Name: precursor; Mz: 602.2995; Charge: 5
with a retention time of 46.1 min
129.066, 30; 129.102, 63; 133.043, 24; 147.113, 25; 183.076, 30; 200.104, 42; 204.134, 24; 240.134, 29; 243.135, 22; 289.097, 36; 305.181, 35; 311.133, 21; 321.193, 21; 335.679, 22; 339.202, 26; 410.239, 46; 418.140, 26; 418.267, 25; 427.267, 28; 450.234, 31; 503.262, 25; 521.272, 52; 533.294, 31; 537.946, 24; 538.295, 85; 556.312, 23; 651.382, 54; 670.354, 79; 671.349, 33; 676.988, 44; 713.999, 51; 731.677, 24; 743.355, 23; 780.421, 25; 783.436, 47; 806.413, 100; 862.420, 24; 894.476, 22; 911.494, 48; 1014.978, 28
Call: [-18.0106]-EKVAQLEAQC[+57.0215]QEPC[+57.0215]KDTVQIHDITGK
ID confidence: leaning
Precursor neutral mass: 3006.461 Da
What each peak is:
  147.113 y1
  204.134 y2
  305.181 y3
  418.267 y4
  533.294 y5
  670.354 y6
  335.679 y6++
  783.436 y7
  911.494 y8
  556.312 y10++
  806.413 y14++
  537.946 y14+++
  1014.978 y17++
  676.988 y17+++
  743.355 y19+++
  240.134 b2
  339.202 b3
  410.239 b4
  538.295 b5
  651.382 b6
  780.421 b7
  129.102 y1-H2O
  894.476 y8-NH3
  862.420 y15-NH3++
  321.193 b3-H2O
  521.272 b5-NH3
  200.104 internal-AQ
  243.135 internal-LE
  289.097 internal-QC[+57.0215]
  418.140 internal-C[+57.0215]QE
  427.267 internal-KVAQ
  133.043 immonium C(cam)

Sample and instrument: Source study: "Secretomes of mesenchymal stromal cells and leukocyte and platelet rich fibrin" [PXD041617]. Sample species: Homo sapiens. Experimental condition: material: L-PRF conditioned medium; extract: conditioned medium, 3 kDa ultrafiltration. Digested with trypsin. Data were collected with HCD fragmentation on LTQ Orbitrap Elite.